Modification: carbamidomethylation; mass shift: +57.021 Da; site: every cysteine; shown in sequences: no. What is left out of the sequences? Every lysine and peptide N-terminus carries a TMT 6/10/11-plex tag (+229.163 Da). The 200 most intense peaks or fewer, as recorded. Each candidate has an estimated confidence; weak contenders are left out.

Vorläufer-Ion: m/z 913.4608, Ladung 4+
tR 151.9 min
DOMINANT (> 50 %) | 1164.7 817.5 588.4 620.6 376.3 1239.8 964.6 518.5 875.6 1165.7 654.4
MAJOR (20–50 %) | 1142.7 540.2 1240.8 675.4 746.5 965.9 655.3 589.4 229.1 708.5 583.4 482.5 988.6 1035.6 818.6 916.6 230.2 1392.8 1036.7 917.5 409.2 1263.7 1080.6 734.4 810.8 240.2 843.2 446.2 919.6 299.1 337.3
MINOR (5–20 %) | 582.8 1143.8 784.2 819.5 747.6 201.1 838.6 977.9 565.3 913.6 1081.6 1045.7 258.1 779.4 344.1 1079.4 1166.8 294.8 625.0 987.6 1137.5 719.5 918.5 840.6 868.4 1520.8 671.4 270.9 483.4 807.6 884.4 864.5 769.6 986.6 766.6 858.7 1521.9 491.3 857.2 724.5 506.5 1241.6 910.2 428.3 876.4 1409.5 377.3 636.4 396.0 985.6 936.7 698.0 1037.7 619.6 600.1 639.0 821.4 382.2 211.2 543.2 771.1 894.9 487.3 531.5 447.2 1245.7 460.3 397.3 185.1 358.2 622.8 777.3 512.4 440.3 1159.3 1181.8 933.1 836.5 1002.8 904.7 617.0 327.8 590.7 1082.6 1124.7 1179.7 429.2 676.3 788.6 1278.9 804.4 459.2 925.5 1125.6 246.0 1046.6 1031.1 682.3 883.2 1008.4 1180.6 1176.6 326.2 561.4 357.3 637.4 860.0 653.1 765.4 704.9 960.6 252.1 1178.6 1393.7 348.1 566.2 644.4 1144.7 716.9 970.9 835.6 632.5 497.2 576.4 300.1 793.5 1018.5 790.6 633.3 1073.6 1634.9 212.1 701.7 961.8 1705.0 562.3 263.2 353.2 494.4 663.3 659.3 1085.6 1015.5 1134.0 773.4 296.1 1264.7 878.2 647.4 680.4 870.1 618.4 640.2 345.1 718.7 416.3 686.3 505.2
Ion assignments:
- 376.3: y1
- 491.3: y2
- 588.4: y3
- 675.4: y4
- 746.5: y5
- 875.6: y6
- 988.6: y7
- 1045.7: y8
- 1142.7: y9
- 1239.8: y10
- 620.6: y10++
- 843.2: y14++
- 654.4: b4
- 817.5: b5
- 964.6: b6
- 1035.6: b7
- 518.5: b7++
- 1164.7: b8
- 1263.7: b9
- 1392.8: b10
- 1520.8: b11
- 1705.0: b13
- 1245.7: b9-H2O
- 512.4: a3
- 377.3: y1 13C
- 589.4: y3 13C
- 676.3: y4 13C
- 747.6: y5 13C
- 818.6: b5 13C
- 876.4: y6 13C
- 1046.6: y8 13C
- 1143.8: y9 13C
- 1165.7: b8 13C
- 1240.8: y10 13C
- 1264.7: b9 13C
- 1393.7: b10 13C
- 1521.9: b11 13C
Suggested sequence: NPVNYFAEVEQIAFDPSNM[Oxidation]PPGIEASPDK
Probability: 99%
Molecular formula: C158[13C]8H250N36[15N]2O52S
Monoisotopic mass: 3649.8016 Da
Share of listed intensity explained: 41%
Backbone bonds with an ion: 20 of 28
From protein: Catalase (CAT, P04040)
Residues: 321-349
Residues the ladder does not order: N1-N4, I12-A13, F14-D15, P16-M19

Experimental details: The sample was obtained from Homo sapiens. Digestion enzyme: trypsin. Fragmentation was carried out by HCD, with Orbitrap Fusion as the instrument. Fragment masses are of low resolution, good to about 0.5 m/z.